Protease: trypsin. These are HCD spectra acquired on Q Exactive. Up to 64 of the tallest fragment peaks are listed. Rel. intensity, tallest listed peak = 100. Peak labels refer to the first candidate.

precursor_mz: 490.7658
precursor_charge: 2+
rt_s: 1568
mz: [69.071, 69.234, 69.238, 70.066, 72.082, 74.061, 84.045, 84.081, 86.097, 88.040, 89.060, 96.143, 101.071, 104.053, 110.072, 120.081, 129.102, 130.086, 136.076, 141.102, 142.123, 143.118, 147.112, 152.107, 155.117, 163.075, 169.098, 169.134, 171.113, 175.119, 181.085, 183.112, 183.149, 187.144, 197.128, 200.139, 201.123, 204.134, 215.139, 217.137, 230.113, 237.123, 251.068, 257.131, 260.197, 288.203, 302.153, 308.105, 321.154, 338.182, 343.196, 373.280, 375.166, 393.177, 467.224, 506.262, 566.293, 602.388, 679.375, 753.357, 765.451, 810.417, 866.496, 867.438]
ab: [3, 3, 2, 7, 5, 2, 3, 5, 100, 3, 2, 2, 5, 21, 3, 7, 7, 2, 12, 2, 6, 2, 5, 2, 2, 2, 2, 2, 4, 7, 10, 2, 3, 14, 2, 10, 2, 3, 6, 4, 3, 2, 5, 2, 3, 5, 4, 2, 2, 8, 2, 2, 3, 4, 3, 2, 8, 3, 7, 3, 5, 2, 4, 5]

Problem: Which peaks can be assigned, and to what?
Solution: y1 +R at 175.119 | y2 +Y at 338.182 | y3 +E at 467.224 | y4 +V at 566.293 | y5 +I at 679.375 | y6 +M at 810.417 | y7 +G at 867.438 | b2 +LG at 171.113 | b3 +M at 302.153 | y2-NH3 at 321.154 | a2 at 143.118 | V immonium at 72.082 | E-H2O immonium at 84.045 | L/I immonium at 86.097 | M immonium at 104.053 | Y immonium at 136.076

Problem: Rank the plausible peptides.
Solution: LGMIVEYR
Posterior probability: 99%
Lower-ranked matches: none in contention

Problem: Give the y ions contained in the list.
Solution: y1, y2, y3, y4, y5, y6 and y7.

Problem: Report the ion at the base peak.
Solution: It is L/I immonium at m/z 86.097: the immonium ion of leucine or isoleucine.